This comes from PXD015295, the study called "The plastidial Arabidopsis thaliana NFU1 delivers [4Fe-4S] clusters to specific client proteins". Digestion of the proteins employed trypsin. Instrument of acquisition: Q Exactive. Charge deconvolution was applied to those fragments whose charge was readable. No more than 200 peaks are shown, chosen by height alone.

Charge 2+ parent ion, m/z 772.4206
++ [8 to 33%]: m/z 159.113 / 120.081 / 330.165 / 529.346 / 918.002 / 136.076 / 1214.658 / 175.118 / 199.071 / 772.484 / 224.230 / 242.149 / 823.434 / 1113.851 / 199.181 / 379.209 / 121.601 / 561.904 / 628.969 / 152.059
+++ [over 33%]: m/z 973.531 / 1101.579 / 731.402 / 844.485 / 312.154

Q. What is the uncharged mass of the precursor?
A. From (m/z − 1.00728) × 2 we get 1542.827 Da.

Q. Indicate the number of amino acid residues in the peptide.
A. It has 13 residues.

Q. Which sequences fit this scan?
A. ESLLQEISDLQLR
Posterior probability: 0.99

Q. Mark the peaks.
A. y1 (175.118), b2-H2O (199.071), internal LQ (242.149), b3-H2O (312.154), b3 (330.165), y4 (529.346), y6 (731.402), y7 (844.485), y8 (973.531), y9 (1101.579), y10 (1214.658)

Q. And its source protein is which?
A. Protein disulfide isomerase pTAC5, chloroplastic (PTAC5, A1A6M1), residues 80 to 92 (other genes whose proteins hold it: 1).